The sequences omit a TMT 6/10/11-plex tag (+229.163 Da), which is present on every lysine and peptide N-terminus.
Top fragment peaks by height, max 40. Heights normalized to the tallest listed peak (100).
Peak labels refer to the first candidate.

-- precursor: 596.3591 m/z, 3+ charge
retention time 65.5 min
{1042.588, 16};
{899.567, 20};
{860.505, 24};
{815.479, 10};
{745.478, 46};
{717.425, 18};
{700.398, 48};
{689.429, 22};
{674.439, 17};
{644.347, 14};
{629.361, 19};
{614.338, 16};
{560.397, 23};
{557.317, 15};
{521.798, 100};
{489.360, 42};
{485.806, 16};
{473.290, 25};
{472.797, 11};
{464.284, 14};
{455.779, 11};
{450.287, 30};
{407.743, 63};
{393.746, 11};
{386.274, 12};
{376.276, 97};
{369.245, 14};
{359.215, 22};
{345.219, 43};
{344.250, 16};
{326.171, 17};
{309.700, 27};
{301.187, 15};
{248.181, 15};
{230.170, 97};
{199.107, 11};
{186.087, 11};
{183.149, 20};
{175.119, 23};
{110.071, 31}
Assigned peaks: 376.276 -> y1, 489.360 -> y2, 560.397 -> y3, 674.439 -> y4, 745.478 -> y5, 860.505 -> y6, 386.274 -> b1, 717.425 -> b4, 359.215 -> b4++, 407.743 -> b5++, 464.284 -> b6++, 1042.588 -> b7, 521.798 -> b7++, 557.317 -> b8++, 614.338 -> b9++, 629.361 -> b3-NH3, 700.398 -> b4-NH3, 689.429 -> a4, 186.087 -> internal-AN, 326.171 -> internal-PIN(deam), 230.170 -> whole tag
Candidate: RPYAPIN(deam)ANAIK
Match probability: 99%
Modifications: deamidation on N7 | Theoretical neutral mass: 1786.0507 Da | Precursor mass error: +2.7 ppm | Intensity explained: 67% | Source protein: Metastasis-associated protein MTA2 (MTA2, O94776) | Position in protein: 481-492 | Observed mass: 1786.055 Da | Order taken from the database: P2-A4

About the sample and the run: Source organism: Homo sapiens. Recorded for this sample: strain: HUDEP2; material: cells; mixed conditions: wild type and HBB knockout. Proteolysis was carried out with trypsin. Instrument and fragmentation method: LTQ Orbitrap, HCD.